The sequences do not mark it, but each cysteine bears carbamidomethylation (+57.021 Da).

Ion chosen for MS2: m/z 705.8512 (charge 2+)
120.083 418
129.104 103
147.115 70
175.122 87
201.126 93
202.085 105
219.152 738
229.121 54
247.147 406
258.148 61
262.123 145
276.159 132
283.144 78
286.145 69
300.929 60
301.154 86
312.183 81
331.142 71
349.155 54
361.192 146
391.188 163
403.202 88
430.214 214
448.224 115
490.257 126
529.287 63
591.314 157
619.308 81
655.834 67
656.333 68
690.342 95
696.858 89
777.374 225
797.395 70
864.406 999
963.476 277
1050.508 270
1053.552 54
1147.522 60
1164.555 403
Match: VFNSVSSAEVDEK 0.99
Molecular formula: C60H95N15O24 | Calculated monoisotopic mass: 1409.6674 Da | Precursor mass error: +14.5 ppm | Share of listed intensity explained: 87% | Taxon: Carnobacterium maltaromaticum | Order not shown by the fragments: V1-F2
Peaks accounted for:
120.083: immonium F
129.104: y1-H2O+
147.115: y1+
201.126: EV-CO internal
202.085: NS internal
219.152: a2+
229.121: EV internal
247.147: b2+
258.148: y2-H2O+
262.123: FN internal
276.159: y2+
283.144: NSV-H2O internal
301.154: NSV internal
331.142: FNS-H2O internal
349.155: FNS internal
361.192: b3+
391.188: y3+
430.214: b4-H2O+
448.224: b4+
490.257: y4+
529.287: b5-H2O+
619.308: y5+
690.342: y6+
777.374: y7+
864.406: y8+
963.476: y9+
1050.508: y10+
1147.522: y11-NH3+
1164.555: y11+

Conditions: The sample: material: bacterial cells; medium: meat simulation medium; time: exponential growth phase. Proteins were subjected to digestion with trypsin. Setup: Q Exactive HF-X, HCD.